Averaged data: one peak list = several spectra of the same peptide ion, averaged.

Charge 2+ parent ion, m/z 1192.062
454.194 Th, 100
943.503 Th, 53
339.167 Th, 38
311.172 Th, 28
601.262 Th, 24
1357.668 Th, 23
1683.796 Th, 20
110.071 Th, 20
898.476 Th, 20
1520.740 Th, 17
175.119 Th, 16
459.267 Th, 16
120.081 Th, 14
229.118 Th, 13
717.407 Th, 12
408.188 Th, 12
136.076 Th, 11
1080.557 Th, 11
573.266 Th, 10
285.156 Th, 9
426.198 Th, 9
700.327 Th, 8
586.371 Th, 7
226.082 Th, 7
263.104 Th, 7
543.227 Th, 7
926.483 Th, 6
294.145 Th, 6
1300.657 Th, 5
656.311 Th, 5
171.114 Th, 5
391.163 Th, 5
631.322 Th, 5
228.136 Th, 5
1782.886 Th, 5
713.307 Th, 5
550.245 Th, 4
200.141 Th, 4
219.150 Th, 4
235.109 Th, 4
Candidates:
  E(pyro)NIDFVYYGGYHPEMGQILR, 99%
Monoisotopic mass: 2382.1103 Da
Intensity explained: 83%
Bonds covered: 13 of 19
Source protein: Leu/Ile/Val-binding protein (livJ, P0AD96)
Location: 215-234
What each peak is:
454.194 Th, 100 b4
943.503 Th, 53 y8
339.167 Th, 38 b3
311.172 Th, 28 a3
601.262 Th, 24 b5
1357.668 Th, 23 y12
1683.796 Th, 20 y14
110.071 Th, 20 Imm-H
898.476 Th, 20 unassigned
1520.740 Th, 17 y13
175.119 Th, 16 y1
459.267 Th, 16 unassigned
120.081 Th, 14 Imm-F
229.118 Th, 13 internal ID
717.407 Th, 12 y6
408.188 Th, 12 unassigned
136.076 Th, 11 Imm-Y
1080.557 Th, 11 y9
573.266 Th, 10 a5
285.156 Th, 9 unassigned
426.198 Th, 9 a4
700.327 Th, 8 b6
586.371 Th, 7 y5
226.082 Th, 7 b2
263.104 Th, 7 internal DF
543.227 Th, 7 internal PEMGQ
926.483 Th, 6 y8-NH3
294.145 Th, 6 unassigned
1300.657 Th, 5 y11
656.311 Th, 5 internal PEMGQI
171.114 Th, 5 unassigned
391.163 Th, 5 unassigned
631.322 Th, 5 unassigned
228.136 Th, 5 internal NI
1782.886 Th, 5 unassigned
713.307 Th, 5 unassigned
550.245 Th, 4 unassigned
200.141 Th, 4 internal NI-CO
219.150 Th, 4 unassigned
235.109 Th, 4 internal DF-CO

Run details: Biological source: Escherichia coli. The technique used to fragment the peptides was HCD.